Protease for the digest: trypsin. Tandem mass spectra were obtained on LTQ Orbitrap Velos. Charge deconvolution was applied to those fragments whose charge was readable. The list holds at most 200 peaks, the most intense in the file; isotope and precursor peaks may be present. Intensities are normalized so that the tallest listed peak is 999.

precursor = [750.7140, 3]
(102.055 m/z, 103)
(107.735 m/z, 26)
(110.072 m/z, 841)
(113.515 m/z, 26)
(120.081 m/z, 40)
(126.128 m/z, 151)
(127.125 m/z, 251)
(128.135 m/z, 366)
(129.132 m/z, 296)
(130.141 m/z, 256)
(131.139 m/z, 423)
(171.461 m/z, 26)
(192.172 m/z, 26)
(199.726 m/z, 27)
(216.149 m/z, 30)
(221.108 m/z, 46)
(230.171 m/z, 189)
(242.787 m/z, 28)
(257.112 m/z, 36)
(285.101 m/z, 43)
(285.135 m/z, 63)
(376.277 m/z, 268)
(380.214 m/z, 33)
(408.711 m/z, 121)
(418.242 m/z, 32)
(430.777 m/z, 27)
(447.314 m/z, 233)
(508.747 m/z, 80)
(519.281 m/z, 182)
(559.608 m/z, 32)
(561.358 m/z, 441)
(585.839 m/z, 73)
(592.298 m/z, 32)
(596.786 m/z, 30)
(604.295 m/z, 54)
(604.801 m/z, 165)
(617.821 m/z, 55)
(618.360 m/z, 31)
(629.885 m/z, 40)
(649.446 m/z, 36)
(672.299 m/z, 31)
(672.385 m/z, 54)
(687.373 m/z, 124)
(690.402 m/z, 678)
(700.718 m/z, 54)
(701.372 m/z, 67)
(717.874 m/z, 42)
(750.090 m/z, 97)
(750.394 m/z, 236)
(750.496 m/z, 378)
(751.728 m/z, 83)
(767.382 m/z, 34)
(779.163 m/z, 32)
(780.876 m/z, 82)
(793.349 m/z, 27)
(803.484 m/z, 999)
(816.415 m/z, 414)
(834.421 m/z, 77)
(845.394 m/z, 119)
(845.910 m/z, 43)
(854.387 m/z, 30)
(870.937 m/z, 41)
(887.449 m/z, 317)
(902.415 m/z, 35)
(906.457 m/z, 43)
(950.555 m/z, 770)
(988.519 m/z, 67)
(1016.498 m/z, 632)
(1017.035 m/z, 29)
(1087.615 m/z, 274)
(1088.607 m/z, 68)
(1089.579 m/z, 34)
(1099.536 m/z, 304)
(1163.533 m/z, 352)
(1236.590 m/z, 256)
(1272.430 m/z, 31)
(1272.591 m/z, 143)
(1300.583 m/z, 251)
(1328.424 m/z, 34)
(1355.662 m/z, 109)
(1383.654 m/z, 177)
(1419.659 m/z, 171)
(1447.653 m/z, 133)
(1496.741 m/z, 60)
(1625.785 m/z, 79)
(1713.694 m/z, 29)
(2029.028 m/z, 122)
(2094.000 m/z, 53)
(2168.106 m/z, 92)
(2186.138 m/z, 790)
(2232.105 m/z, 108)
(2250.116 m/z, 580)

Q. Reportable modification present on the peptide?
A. Yes, specifically a TMT 6/10/11-plex tag on the N-terminus, oxidation on M9 and a TMT 6/10/11-plex tag on K16.

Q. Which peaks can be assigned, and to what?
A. 376.277 (y1); 447.314 (y2); 561.358 (y3); 690.402 (y4); 803.484 (y5); 950.555 (y6); 1087.615 (y7); 717.874 (y10++); 519.281 (b3); 687.373 (b5); 816.415 (b6); 887.449 (b7); 1016.498 (b8); 1163.533 (b9); 1300.583 (b10); 1447.653 (b11); 780.876 (b12++); 845.394 (b13++); 902.415 (b14++); 672.385 (y4-H2O); 1099.536 (b9-CH4SO); 1236.590 (b10-CH4SO); 1383.654 (b11-CH4SO); 1496.741 (b12-CH4SO); 1625.785 (b13-CH4SO); 1272.591 (a10); 1419.659 (a11); 285.101 (M[Oxidation]H internal); 285.135 (HF internal); 102.055 (E immonium); 110.072 (H immonium); 120.081 (F immonium); 230.171 (intact tag); 126.128 (reporter ion); 127.125 (reporter ion); 128.135 (reporter ion); 129.132 (reporter ion); 130.141 (reporter ion); 131.139 (reporter ion)

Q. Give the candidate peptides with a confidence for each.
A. [TMT6plex]-GMTPAEAEM[Oxidation]HFLENAK[TMT6plex]
Reliability: confident